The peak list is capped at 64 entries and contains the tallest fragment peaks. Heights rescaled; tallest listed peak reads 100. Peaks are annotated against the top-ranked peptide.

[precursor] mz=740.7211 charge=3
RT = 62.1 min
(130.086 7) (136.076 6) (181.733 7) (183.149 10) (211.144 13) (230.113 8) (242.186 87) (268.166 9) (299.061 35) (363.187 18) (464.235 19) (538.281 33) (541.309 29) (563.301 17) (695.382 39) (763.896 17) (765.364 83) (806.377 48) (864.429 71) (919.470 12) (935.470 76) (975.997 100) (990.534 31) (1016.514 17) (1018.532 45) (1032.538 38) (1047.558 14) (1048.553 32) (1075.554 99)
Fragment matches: y1-NH3 (130.086), PL-CO internal (183.149), PL internal (211.144), a2 (242.186), GPL internal (268.166), y3 (363.187), y4 (464.235), b10^2+ (538.281), b4 (541.309), y5 (563.301), b6 (695.382), y7 (765.364), y8 (864.429), y9 (935.470), y19^2+ (975.997), a9 (990.534), b9 (1018.532), y20^2+ (1032.538), a10 (1047.558), y10 (1048.553), b10 (1075.554)
Peptide: [Carbamidomethyl]-VLDRPGPPEGPLAVSDVTSEK (0.85)
Calculated mass: 2219.1434 Da; Protein match: Titin (Ttn, A2ASS6); Position in protein: 23340-23360; Species: Mus musculus; Observed mass: 2219.141 Da; Order not shown by the fragments: D3-R4, P5-G6, P7-E9, S15-D16, S19-K21

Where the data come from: Derived from Mus musculus. Experimental condition: material: soleus muscle fiber sarcoplasm, laser-microdissected; extract: tryptic digest. The peptides result from digestion with trypsin. Acquired on Q Exactive.